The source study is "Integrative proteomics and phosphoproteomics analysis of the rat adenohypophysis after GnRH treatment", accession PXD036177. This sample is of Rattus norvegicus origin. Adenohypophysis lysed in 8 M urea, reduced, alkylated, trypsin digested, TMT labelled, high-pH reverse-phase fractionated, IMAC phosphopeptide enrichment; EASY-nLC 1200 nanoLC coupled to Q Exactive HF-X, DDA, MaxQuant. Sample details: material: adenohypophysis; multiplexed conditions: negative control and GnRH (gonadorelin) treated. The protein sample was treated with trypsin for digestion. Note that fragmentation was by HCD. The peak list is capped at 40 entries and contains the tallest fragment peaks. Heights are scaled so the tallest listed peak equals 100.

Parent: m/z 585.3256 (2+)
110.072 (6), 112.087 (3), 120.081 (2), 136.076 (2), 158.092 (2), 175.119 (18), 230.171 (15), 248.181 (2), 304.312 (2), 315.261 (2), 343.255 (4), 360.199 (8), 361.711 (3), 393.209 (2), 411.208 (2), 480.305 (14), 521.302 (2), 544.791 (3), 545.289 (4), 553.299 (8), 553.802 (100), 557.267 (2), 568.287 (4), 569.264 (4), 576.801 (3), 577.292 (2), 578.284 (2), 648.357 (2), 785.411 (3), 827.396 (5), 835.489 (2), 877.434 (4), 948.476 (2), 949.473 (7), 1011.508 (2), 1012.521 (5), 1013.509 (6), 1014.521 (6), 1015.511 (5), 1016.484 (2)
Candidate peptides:
- [TMT6plex]-LHQNIC[Carbamidomethyl]R: 0.95
Mods: a TMT 6/10/11-plex tag on the N-terminus and carbamidomethylation on C6 | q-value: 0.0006 | Precursor neutral mass: 1168.637 Da | Stretches of unproven order: Q3-N4
Annotation:
110.072  immonium H
112.087  immonium R-NH3
158.092  y1-NH3
175.119  y1
230.171  cleaved tag
315.261  a1
343.255  b1
361.711  b4 2+
480.305  b2
576.801  parent-NH3 2+
827.396  y6
835.489  b5